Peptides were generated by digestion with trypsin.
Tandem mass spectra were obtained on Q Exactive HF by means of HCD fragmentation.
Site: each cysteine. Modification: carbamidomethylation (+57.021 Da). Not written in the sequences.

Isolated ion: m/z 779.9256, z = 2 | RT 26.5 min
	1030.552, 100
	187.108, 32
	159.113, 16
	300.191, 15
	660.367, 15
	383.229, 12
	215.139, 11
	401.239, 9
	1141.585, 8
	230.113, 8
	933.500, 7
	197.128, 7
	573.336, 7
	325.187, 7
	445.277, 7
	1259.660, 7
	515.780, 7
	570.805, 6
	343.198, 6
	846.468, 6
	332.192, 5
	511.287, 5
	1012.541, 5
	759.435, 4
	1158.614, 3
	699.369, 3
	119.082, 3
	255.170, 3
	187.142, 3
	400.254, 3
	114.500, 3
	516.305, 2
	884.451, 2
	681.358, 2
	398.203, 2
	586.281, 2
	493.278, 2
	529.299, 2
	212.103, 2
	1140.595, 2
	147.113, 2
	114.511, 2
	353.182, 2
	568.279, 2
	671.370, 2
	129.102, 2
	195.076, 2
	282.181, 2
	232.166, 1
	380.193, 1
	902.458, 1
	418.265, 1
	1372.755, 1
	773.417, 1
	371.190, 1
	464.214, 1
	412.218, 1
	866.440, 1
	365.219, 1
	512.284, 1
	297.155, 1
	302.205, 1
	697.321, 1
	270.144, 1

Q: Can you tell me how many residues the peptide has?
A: Peptide length = 16 residues.

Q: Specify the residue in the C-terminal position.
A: Lysine (K).

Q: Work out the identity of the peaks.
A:
y(1)-H2O: 129.102
y(1): 147.113
a(2): 159.113
b(2): 187.108
LT-CO internal: 187.142
LT-H2O internal: 197.128
TQ-H2O internal: 212.103
LT internal: 215.139
TQ internal: 230.113
b(3)-H2O: 282.181
b(3): 300.191
LTQ-H2O internal: 325.187
y(3): 332.192
LTQ internal: 343.198
PSSV internal: 371.190
b(4)-H2O: 383.229
b(4): 401.239
y(4): 445.277
b(5)-H2O: 511.287
y(11)++: 515.780
b(5): 529.299
y(12)-H2O++: 570.805
y(6): 573.336
y(7): 660.367
y(8): 759.435
y(9): 846.468
y(10): 933.500
y(11)-H2O: 1012.541
y(11): 1030.552
y(12)-H2O: 1140.595
y(12)-NH3: 1141.585
y(12): 1158.614
y(13): 1259.660
y(14): 1372.755

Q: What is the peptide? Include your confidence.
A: SVLTQPSSVSGALGQK
Confidence: 99%
Other candidates: none in contention